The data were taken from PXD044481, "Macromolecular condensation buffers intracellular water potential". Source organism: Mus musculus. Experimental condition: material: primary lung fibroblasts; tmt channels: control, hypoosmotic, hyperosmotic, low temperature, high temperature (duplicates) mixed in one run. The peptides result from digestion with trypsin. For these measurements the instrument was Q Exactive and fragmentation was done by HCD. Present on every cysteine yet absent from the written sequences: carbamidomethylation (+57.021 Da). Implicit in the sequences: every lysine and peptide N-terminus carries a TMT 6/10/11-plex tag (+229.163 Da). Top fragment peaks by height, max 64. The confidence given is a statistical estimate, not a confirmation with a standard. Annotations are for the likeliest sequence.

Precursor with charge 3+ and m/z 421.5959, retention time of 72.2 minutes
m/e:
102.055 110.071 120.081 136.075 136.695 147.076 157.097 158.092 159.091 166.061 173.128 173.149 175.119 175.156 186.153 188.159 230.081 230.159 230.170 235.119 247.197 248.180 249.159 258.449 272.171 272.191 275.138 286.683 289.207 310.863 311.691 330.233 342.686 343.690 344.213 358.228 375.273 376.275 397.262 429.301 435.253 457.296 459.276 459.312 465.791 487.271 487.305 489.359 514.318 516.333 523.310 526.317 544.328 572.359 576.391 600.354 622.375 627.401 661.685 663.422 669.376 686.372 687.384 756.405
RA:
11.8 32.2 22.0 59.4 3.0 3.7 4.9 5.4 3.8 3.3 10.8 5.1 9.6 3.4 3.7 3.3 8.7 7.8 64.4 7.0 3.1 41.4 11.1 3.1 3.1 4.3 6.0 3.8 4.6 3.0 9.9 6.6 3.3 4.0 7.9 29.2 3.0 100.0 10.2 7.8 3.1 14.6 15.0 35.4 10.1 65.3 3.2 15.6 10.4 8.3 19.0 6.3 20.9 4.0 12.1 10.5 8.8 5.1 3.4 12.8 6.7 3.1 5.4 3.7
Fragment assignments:
ion	m/z
y1 +K	376.275
y2 +L	489.359
y3 +S	576.391
y4 +S	663.422
b1 +Q	358.228
b2 +E	487.271
b3 +I	600.354
b4 +S	687.384
b4-H2O	669.376
b5-H2O	756.405
a1	330.233
a2	459.276
a3	572.359
imm E	102.055
tag ion	230.170
Candidate sequences:
1) QEISSLK: fairly confident
2) QELSSLK: doubtful
Modified residues: only the fixed ones
Calculated monoisotopic mass: 1261.7647 Da
Error: +0.9 ppm
Backbone bonds with an ion: 6 of 6
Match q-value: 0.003
Observed mass: 1261.766 Da
Order taken from the database: none